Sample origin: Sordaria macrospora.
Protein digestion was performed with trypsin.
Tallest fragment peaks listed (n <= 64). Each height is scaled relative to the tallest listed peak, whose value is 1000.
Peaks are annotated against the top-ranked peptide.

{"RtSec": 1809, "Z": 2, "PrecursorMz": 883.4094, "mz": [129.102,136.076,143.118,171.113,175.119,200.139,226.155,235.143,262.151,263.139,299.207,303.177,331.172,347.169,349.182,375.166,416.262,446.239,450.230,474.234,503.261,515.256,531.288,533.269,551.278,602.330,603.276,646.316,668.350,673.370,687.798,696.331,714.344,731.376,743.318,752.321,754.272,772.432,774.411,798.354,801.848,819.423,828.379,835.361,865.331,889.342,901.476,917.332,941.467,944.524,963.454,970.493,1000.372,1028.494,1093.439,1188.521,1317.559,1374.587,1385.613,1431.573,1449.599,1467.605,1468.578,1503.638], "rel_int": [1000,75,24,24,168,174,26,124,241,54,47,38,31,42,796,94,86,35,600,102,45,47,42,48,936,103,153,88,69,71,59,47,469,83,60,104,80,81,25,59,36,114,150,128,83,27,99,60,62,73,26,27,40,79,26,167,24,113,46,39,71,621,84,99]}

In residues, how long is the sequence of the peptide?
Residue count: 16.

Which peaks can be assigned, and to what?
175.119 = y1; 262.151 = y2; 349.182 = y3; 450.230 = y4; 551.278 = y5; 714.344 = y6; 865.331 = y7; 1093.439 = y9; 1467.605 = y13; 798.354 = y14++; 171.113 = b2; 299.207 = b3; 673.370 = b7; 772.432 = b8; 901.476 = b9; 331.172 = y3-H2O; 533.269 = y5-H2O; 696.331 = y6-H2O; 1449.599 = y13-H2O; 143.118 = a2; 200.139 = AK internal; 226.155 = KP internal; 235.143 = YV-CO internal; 263.139 = YV internal; 375.166 = PGGY internal; 474.234 = PGGYV internal; 603.276 = PGGYVE internal; 136.076 = imm. Y

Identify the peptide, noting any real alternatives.
VAKPGGYVEC[Trioxidation]YTTSSR, very likely

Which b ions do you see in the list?
b2, b3, b7, b8 and b9.